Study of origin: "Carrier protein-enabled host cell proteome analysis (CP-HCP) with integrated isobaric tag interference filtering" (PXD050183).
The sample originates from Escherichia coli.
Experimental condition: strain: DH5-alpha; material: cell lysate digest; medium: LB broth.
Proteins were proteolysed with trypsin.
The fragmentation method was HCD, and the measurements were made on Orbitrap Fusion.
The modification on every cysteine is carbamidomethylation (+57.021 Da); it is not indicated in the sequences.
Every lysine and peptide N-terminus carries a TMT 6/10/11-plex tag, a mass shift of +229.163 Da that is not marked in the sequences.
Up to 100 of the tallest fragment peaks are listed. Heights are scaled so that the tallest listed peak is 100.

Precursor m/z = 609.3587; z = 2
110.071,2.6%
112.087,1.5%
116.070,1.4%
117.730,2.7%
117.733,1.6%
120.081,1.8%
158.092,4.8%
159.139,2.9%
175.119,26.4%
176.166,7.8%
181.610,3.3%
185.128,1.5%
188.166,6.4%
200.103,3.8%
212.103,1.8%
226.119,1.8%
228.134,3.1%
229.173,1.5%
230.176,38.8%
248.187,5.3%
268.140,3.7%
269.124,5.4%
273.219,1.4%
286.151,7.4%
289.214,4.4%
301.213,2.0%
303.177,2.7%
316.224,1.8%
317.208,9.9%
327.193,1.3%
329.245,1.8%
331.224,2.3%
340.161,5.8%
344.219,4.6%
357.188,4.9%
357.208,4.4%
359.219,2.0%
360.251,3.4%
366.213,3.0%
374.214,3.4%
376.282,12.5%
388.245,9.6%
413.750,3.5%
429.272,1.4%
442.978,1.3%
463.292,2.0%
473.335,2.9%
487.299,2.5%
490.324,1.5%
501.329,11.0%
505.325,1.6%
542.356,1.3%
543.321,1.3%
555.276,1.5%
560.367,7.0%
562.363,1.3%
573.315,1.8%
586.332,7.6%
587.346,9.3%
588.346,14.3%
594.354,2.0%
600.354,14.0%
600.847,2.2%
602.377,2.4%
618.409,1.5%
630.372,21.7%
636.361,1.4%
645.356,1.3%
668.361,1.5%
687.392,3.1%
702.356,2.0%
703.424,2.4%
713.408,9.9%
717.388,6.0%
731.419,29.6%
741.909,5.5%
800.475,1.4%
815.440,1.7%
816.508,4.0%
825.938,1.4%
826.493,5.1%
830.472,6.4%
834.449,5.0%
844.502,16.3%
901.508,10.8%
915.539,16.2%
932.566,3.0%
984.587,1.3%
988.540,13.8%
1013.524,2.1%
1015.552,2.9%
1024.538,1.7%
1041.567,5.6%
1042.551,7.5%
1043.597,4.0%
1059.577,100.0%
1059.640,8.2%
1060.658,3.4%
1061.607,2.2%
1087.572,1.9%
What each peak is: 175.119: y1, 303.177: y2, 374.214: y3, 487.299: y4, 588.346: y5, 717.388: y6, 830.472: y7, 901.508: y8, 317.208: b1, 388.245: b2, 501.329: b3, 630.372: b4, 731.419: b5, 844.502: b6, 915.539: b7, 1043.597: b8, 158.092: y1-NH3, 286.151: y2-NH3, 357.188: y3-NH3, 713.408: b5-H2O, 826.493: b6-H2O, 360.251: a2, 473.335: a3, 703.424: a5, 816.508: a6, 600.354: parent-H2O(2+), 600.847: parent-NH3(2+), 112.087: imm(R-NH3)
Top hit: SALETLAQR
Certainty: almost certain, 99%
Mods: only the fixed ones
Chemical formula: C49[13C]4H93N14[15N]O17
Monoisotopic mass: 1216.6978 Da
Precursor mass error: +4.1 ppm
Explained intensity: 41%
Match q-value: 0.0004
Protein match: Small ribosomal subunit protein uS7 (rpsG, P66607)
Residues: 45-53
Observed mass: 1216.703 Da
Specificity: one end was not made by the enzyme